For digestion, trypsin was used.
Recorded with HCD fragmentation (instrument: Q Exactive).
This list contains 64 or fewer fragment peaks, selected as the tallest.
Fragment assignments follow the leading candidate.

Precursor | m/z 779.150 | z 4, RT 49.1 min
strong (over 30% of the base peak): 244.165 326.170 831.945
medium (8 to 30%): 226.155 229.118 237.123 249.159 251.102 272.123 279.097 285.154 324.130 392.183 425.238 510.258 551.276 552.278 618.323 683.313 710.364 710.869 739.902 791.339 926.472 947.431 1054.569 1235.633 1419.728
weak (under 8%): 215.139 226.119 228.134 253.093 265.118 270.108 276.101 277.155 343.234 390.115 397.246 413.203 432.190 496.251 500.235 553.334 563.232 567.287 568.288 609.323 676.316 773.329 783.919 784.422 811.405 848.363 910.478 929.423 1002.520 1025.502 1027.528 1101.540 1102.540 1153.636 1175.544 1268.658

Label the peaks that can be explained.
y2 (244.17), y15^2 (831.95), internal-PLD (326.17), internal-LD (229.12), y8 (926.47), internal-DY-28 (251.10), y13^2 (739.90), b9 (947.43), internal-PYVAHD (683.31), internal-PLDV (425.24), y2-18 (226.16), internal-YL-28 (249.16), b3 (285.15), internal-DY (279.10), internal-AHD (324.13), internal-PSPLD (510.26), internal-IDY (392.18), b7 (791.34), internal-DGV (272.12), y9 (1054.57), internal-HD (253.09), y10 (1153.64), b6 (676.32), b9-18 (929.42), b5 (563.23), b11 (1175.54), internal-PLDVK (553.33), internal-VQ (228.13), b4 (432.19), internal-PYVAH (568.29), y5 (567.29), b8 (848.36), internal-YL (277.16), internal-PSPLDV (609.32), internal-SPLD (413.20), y7-18 (811.41), b7-18 (773.33), y11 (1268.66), internal-QM[Oxidation] (276.10), y18^2 (1027.53), y4 (496.25)

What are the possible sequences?
GVQM[Oxidation]MLDGVIDYLPSPLDVKPYVAHDPK
P(correct): 0.90
Also possible: GVQMM[Oxidation]LDGVIDYLPSPLDVKPYVAHDPK, probability 0.10

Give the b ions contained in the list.
b3, b4, b5, b6, b7, b8, b9 and b11.

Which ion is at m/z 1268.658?
At m/z 1268.658: y11, corresponding to the last 11 residues (DVKPYVAHDPK), charge 1+.

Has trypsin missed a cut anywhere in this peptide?
No missed cleavages.